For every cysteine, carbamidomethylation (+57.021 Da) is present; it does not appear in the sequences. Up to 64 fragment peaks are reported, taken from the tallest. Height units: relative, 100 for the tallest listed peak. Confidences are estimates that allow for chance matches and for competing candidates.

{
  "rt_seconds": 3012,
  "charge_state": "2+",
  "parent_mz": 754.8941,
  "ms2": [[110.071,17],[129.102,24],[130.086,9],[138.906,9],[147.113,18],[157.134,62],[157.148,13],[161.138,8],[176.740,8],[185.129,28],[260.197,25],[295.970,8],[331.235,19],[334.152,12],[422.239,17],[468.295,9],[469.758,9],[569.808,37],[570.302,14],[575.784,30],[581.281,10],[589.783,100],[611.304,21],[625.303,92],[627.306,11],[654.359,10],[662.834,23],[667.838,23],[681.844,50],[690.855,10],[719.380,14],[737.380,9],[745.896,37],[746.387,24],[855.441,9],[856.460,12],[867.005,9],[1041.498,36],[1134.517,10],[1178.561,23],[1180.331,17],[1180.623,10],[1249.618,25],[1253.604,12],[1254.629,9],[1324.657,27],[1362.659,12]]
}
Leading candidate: AIADAEQRGEHALK [0.99]
Modified residues: none; Molecular formula: C63H105N21O22; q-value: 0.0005; Protein: Keratin, type II cytoskeletal 2 epidermal (KRT2, P35908); Organism: Homo sapiens; Measured neutral mass: 1507.774 Da; Cleavage: one end was not made by the enzyme; Residues the ladder does not order: A3-D4, A5-E6, Q7-R8, G9-E10
Assigned peaks:
110.071,imm H
129.102,y1-H2O
130.086,y1-NH3
147.113,y1
157.134,a2
185.129,b2
260.197,y2
331.235,y3
468.295,y4
469.758,y8 2+
569.808,y10 2+
589.783,b11 2+
625.303,b12 2+
654.359,y6
662.834,y12 2+
681.844,b13 2+
719.380,y13 2+
745.896,precursor-H2O 2+
746.387,precursor-NH3 2+
855.441,b8
1041.498,b10
1178.561,b11
1324.657,y12

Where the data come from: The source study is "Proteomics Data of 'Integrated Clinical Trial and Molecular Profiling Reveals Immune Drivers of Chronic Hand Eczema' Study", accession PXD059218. Biological source: Homo sapiens. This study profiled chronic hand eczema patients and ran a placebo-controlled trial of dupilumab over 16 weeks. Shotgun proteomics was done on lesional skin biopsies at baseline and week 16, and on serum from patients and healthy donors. Conditions of this sample: material: skin. Protease for the digest: trypsin. Mass spectrometer: Orbitrap Exploris 480. Fragmentation method: HCD.